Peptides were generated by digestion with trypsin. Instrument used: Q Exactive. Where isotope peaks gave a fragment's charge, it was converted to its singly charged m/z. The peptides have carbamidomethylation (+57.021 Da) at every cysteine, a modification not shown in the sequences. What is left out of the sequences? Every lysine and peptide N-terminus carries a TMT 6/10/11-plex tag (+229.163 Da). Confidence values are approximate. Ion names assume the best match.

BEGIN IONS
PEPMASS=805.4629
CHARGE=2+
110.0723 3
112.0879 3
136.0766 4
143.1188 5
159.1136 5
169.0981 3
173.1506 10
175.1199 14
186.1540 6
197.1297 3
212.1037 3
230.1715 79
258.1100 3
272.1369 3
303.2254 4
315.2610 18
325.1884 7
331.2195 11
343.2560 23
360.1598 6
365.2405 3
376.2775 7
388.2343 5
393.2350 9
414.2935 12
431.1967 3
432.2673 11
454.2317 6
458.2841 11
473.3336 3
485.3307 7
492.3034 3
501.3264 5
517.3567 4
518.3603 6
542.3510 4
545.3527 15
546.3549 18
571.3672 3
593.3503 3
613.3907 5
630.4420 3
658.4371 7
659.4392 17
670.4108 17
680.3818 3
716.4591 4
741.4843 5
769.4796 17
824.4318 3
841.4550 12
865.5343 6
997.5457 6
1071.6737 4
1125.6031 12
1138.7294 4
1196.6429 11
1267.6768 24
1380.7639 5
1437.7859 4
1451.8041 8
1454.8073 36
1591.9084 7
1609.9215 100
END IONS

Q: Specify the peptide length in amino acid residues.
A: Peptide length = 14 residues.

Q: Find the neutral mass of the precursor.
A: 1608.911 Da. Working: subtract the proton mass 1.00728 from the m/z, then multiply by 2.

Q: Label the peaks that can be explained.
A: 175.12 y1 | 388.23 y3 | 841.46 y7 | 997.55 y9 | 1125.60 y11 | 1196.64 y12 | 1267.68 y13 | 343.26 b1 | 414.29 b2 | 485.33 b3 | 542.35 b4 | 613.39 b5 | 670.41 b6 | 769.48 b7 | 272.14 y2-NH3 | 824.43 y7-NH3 | 315.26 a1 | 741.48 a7 | 1609.92 prec | 325.19 PVQ internal | 454.23 PVQE internal | 112.09 Imm-R-NH3 | 230.17 cleaved tag

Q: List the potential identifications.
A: IAAGAGVPVQEVNR [0.99]